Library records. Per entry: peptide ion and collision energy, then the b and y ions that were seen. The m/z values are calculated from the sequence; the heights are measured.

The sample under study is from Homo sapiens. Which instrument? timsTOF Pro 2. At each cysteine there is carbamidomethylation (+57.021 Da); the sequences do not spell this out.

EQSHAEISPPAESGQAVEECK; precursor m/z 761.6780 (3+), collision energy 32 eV
307.143  0.16 = y2
345.140  0.17 = b3
432.200  0.10 = y7++
436.186  0.26 = y3
441.701  0.17 = b8++
460.711  0.19 = y8++
482.199  0.14 = b4
490.228  0.30 = b9++
504.227  0.25 = y9++
538.754  0.17 = b10++
553.237  0.18 = b5
565.229  0.25 = y4
568.748  0.26 = y10++
574.273  0.19 = b11++
638.794  0.22 = b12++
652.793  0.17 = y12++
664.297  0.22 = y5
682.279  0.45 = b6
682.310  0.17 = b13++
701.319  1.00 = y13++
710.821  0.17 = b14++
735.334  0.30 = y6
744.835  0.20 = y14++
774.850  0.32 = b15++
795.363  0.39 = b7
801.377  0.04 = y15++
810.368  0.22 = b16++
859.903  0.22 = b17++
863.393  0.04 = y7
882.395  0.39 = b8
920.414  0.14 = y8
924.424  0.22 = b18++
988.945  0.13 = b19++
1007.446  0.26 = y9
1013.463  0.04 = y19++
1068.961  0.15 = b20++
1136.489  0.04 = y10
1147.538  0.08 = b11
1276.580  0.04 = b12
1304.579  0.04 = y12
1363.612  0.04 = b13
1420.634  0.10 = b14

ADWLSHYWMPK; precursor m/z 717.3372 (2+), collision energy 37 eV
244.166  0.68 = y2
373.151  1.00 = b3
375.206  0.93 = y3
486.235  0.24 = b4
561.285  0.41 = y4
573.267  0.31 = b5
710.326  0.49 = b6
724.349  0.44 = y5
861.408  0.41 = y6
873.389  0.48 = b7
948.440  0.82 = y7
1059.468  0.46 = b8
1061.524  0.50 = y8
1190.509  0.46 = b9
1247.603  0.25 = y9

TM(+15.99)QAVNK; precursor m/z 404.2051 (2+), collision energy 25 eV
360.224  0.23 = y3
377.149  0.50 = b3
431.261  1.00 = y4
559.320  0.98 = y5
706.355  0.77 = y6

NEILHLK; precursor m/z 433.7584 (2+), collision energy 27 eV
244.093  0.20 = b2
260.197  0.65 = y2
357.177  0.28 = b3
397.256  0.19 = y3
470.261  0.05 = b4
510.340  1.00 = y4
607.320  0.05 = b5
623.424  0.57 = y5
720.404  0.12 = b6
752.466  0.34 = y6

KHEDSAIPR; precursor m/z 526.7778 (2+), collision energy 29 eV
266.161  0.29 = b2
272.172  0.18 = y2
395.204  0.45 = b3
456.293  0.21 = y4
510.231  0.21 = b4
543.325  0.31 = y5
597.263  0.58 = b5
658.352  0.46 = y6
781.384  0.24 = b7
787.394  1.00 = y7
924.453  0.08 = y8

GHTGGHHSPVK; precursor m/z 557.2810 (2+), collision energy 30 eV
353.157  0.19 = b4
410.178  0.43 = b5
547.237  0.72 = b6
684.296  0.46 = b7
704.384  0.44 = y6
771.328  0.39 = b8
818.427  0.26 = y8
919.474  1.00 = y9

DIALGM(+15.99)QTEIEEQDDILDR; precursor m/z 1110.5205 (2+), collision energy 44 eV
290.146  0.89 = y2
300.155  0.91 = b3
403.230  0.88 = y3
413.239  1.00 = b4
470.261  0.40 = b5
617.296  0.35 = b6
631.341  0.79 = y5
745.355  0.84 = b7
746.368  0.39 = y6
846.403  0.18 = b8
874.427  0.39 = y7
1003.469  0.35 = y8
1088.529  0.40 = b10
1132.512  0.42 = y9
1245.596  0.47 = y10
1589.700  0.23 = b14